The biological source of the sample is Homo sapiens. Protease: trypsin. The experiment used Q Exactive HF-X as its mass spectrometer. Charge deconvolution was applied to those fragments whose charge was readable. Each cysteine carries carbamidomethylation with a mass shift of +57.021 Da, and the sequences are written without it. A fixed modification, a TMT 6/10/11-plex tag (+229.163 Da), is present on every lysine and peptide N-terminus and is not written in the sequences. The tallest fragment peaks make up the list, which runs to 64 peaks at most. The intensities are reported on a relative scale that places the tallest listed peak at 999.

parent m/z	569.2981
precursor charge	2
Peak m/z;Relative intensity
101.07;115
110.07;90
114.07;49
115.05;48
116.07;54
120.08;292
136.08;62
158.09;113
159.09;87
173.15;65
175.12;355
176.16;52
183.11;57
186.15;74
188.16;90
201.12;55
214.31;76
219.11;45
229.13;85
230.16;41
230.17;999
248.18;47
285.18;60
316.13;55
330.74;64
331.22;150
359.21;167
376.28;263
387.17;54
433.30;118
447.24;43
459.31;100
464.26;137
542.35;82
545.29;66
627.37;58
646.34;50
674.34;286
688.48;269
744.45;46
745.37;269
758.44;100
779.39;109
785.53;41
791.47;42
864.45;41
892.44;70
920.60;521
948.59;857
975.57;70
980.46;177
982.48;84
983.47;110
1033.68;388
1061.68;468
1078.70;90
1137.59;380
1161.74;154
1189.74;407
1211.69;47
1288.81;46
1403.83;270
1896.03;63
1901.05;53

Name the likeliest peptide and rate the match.
EWEAFAR
Estimated confidence: near certain

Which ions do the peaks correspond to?
intact tag 230.17
p 1137.59
y(1) 175.12
immonium F 120.08
b(3) 674.34
b(4) 745.37
b(1) 359.21
a(1) 331.22
y(4) 464.26
y(1)-NH3 158.09
y(6) 779.39
immonium W 159.09
y(2)-NH3 229.13
b(5) 892.44
b(2) 545.29
internal-WEA 387.17
a(3) 646.34
y(4)-NH3 447.24
a(5) 864.45

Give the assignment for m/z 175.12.
At m/z 175.12: y(1), corresponding to the last residue (R), charge 1+.

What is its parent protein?
Phosphoglycerate kinase 1 (PGK1, P00558), residues 344 to 350.